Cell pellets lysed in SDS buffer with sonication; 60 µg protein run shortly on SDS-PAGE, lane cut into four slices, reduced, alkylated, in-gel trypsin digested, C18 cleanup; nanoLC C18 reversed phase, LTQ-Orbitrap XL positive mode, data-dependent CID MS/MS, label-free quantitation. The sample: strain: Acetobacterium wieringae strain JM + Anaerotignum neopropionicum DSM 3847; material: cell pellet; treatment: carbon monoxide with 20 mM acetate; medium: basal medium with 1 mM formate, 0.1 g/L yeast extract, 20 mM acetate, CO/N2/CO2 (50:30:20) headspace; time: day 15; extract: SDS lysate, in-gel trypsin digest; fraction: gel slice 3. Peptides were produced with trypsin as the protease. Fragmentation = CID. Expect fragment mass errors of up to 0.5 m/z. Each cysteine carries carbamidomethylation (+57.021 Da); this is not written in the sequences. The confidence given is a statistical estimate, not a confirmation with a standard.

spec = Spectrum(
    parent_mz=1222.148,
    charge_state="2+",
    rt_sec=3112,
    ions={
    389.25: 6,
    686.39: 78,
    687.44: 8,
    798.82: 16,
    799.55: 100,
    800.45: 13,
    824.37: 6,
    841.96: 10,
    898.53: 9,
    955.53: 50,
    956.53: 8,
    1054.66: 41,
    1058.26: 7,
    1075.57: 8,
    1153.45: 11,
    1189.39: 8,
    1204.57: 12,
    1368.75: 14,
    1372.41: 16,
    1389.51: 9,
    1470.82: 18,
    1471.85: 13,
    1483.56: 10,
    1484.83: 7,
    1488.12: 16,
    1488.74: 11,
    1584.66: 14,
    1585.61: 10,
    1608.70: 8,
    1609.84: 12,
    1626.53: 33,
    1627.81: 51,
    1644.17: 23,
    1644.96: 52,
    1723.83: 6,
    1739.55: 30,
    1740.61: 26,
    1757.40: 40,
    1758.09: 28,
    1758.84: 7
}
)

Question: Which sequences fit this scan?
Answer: GVDCISNLTDNTVVGVLPSILEK
Probability correct: 99%
Lower-ranked matches: -

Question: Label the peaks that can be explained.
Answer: y7+ at 799.55, y6+ at 686.39, b16+ at 1644.96, b16-NH3+ at 1627.81, y9+ at 955.53, y10+ at 1054.66, b17+ at 1758.09, b14-H2O+ at 1470.82, b13-NH3+ at 1372.41, y15+ at 1584.66, y13+ at 1368.75, b14-H2O+ M+1 at 1471.85, y7+ M+1 at 800.45, b14+ at 1488.74, y11+ at 1153.45, y14+ at 1483.56, y15+ M+1 at 1585.61, y8+ at 898.53, b13+ at 1389.51, b10+ at 1075.57, b11+ at 1189.39, y6+ M+1 at 687.44, y9+ M+1 at 956.53, b10-NH3+ at 1058.26, y3+ at 389.25

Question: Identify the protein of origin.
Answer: ABC transporter substrate binding protein (CLNEO_11390, A0A136WF45, Anaerotignum neopropionicum), residues 221 to 243.

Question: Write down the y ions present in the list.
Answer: y3, y6, y7, y8, y9, y10, y11, y13, y14 and y15.